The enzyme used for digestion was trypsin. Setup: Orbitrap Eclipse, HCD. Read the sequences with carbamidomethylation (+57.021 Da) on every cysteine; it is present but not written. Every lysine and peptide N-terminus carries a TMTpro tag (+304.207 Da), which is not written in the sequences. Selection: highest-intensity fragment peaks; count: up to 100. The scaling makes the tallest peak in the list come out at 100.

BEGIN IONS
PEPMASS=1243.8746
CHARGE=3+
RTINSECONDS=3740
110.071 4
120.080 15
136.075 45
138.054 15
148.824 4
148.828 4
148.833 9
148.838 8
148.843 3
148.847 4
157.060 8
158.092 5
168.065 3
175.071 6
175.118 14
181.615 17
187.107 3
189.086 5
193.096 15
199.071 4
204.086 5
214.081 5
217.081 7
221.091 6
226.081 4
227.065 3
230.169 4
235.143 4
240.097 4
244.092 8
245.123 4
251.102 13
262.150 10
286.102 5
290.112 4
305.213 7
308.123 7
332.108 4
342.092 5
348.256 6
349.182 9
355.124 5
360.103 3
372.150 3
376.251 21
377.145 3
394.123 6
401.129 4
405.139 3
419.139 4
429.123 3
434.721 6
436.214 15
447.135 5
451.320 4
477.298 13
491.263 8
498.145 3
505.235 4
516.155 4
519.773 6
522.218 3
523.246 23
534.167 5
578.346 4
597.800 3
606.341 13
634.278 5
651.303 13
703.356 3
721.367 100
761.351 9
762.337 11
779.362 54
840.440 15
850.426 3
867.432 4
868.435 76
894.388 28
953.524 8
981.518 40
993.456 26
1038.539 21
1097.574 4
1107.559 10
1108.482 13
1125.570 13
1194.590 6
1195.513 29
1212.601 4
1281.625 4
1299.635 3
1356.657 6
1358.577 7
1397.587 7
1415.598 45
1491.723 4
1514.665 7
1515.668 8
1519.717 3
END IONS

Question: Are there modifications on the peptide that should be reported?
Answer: No, there is none to report.

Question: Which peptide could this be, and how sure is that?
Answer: ATEDFLGSSSGYSSEDDYVGYSDVDQQSSSSR
P(correct): 99%

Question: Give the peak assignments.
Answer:
- immonium F, 120.080
- immonium Y, 136.075
- SS-H2O internal, 157.060
- y1-NH3+, 158.092
- SS internal, 175.071
- y1+, 175.118
- SE-CO internal, 189.086
- GY-CO internal, 193.096
- SE-H2O internal, 199.071
- SE internal, 217.081
- GY internal, 221.091
- DQ internal, 244.092
- y2-NH3+, 245.123
- YS internal, 251.102
- y2+, 262.150
- SGY-H2O internal, 290.112
- cleaved tag, 305.213
- SGY internal, 308.123
- SED internal, 332.108
- EDD-H2O internal, 342.092
- a1+, 348.256
- y3+, 349.182
- EDD internal, 360.103
- DQQ internal, 372.150
- b1+, 376.251
- DDY internal, 394.123
- SSED internal, 419.139
- y4+, 436.214
- SEDD internal, 447.135
- b2+, 477.298
- y5-H2O+, 505.235
- y5+, 523.246
- a3+, 578.346
- b3+, 606.341
- y6-NH3+, 634.278
- y6+, 651.303
- b4-H2O+, 703.356
- b4+, 721.367
- y7-H2O+, 761.351
- y7-NH3+, 762.337
- y7+, 779.362
- a5+, 840.440
- b5-H2O+, 850.426
- b5+, 868.435
- y8+, 894.388
- a6+, 953.524
- b6+, 981.518
- y9+, 993.456
- b7+, 1038.539
- a8+, 1097.574
- b8-H2O+, 1107.559
- y10+, 1108.482
- b8+, 1125.570
- b9-H2O+, 1194.590
- y11+, 1195.513
- b9+, 1212.601
- b10-H2O+, 1281.625
- b10+, 1299.635
- b11+, 1356.657
- y12+, 1358.577
- y13-H2O+, 1397.587
- y13+, 1415.598
- a12+, 1491.723
- y14+, 1514.665
- y14+ iso1, 1515.668
- b12+, 1519.717

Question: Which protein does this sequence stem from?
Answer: SUN domain-containing protein 2 (SUN2, Q9UH99), residues 123 to 154.